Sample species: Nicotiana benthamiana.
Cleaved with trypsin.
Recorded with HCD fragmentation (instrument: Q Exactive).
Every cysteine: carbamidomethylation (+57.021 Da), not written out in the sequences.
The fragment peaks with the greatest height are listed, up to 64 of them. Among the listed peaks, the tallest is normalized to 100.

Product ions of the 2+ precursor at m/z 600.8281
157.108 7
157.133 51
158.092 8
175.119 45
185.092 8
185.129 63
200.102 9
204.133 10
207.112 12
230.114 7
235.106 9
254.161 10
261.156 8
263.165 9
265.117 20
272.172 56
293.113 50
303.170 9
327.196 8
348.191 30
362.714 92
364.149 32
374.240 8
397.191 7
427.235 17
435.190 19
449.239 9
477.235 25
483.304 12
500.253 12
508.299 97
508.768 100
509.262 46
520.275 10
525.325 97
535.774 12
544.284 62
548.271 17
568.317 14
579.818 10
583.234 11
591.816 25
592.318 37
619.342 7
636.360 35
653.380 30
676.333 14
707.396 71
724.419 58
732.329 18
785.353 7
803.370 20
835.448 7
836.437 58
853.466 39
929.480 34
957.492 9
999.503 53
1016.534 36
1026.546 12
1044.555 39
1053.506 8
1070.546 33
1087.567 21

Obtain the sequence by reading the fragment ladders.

Precursor (2+) at m/z 600.8281: neutral mass 1199.642 Da.

Starting from water plus a proton (19.018), the y series reads from the C-terminus:
y1 175.119: +156.101 = R
y2 272.172: +97.053 = P
y4 525.325: +253.153 = possibly P + R
y5 653.380: +128.055 = Q
y6 724.419: +71.039 = A
y7 853.466: +129.047 = E
y8 1016.534: +163.068 = Y
y9 1087.567: +71.033 = A
Remaining mass between the last y ion and MH+: 113.08 = L/I

b ladder, starting at 1.007 for a proton, read from the N-terminus:
b2 185.129: +184.122 = possibly A + L/I
b3 348.191: +163.062 = Y
b4 477.235: +129.044 = E
b5 548.271: +71.036 = A
b6 676.333: +128.062 = Q
b8 929.480: +253.147 = possibly P + R
b9 1026.546: +97.066 = P
Interval from the last b ion to the full peptide (MH+ less H2O): 156.09 = R

These steps get as far as LAYEAQ<gap 253.147>PR, leaving the gaps open. Mass does not tell L from I, so L stands for either.

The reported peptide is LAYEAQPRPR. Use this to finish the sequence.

- PR: calculated 253.154, observed 253.147
Peptide mass: 1199.641 Da (calculated).

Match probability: 99%
Fragment ions: y1 +R (175.119), y2 +P (272.172), y4 +PR (525.325), y5 +Q (653.380), y5^2 (327.196), y6 +A (724.419), y6^2 (362.714), y7 +E (853.466), y7^2 (427.235), y8 +Y (1016.534), y8^2 (508.768), y9 +A (1087.567), y9^2 (544.284), b2 +LA (185.129), b3 +Y (348.191), b4 +E (477.235), b5 +A (548.271), b6 +Q (676.333), b8 +PR (929.480), b9 +P (1026.546), y1-H2O (157.108), y1-NH3 (158.092), y2-H2O (254.161), y4-NH3 (508.299), y5-NH3 (636.360), y6-NH3 (707.396), y7-H2O (835.448), y7-NH3 (836.437), y8-NH3 (999.503), y8-NH3^2 (500.253), y9-NH3 (1070.546), y9-NH3^2 (535.774), a2 (157.133), a4 (449.239), a5 (520.275), precursor-H2O^2 (591.816), precursor-NH3^2 (592.318), int. AQ (200.102), int. AY-CO (207.112), int. AY (235.106), int. YE-CO (265.117), int. YE (293.113), int. AYE (364.149), int. AYEA (435.190)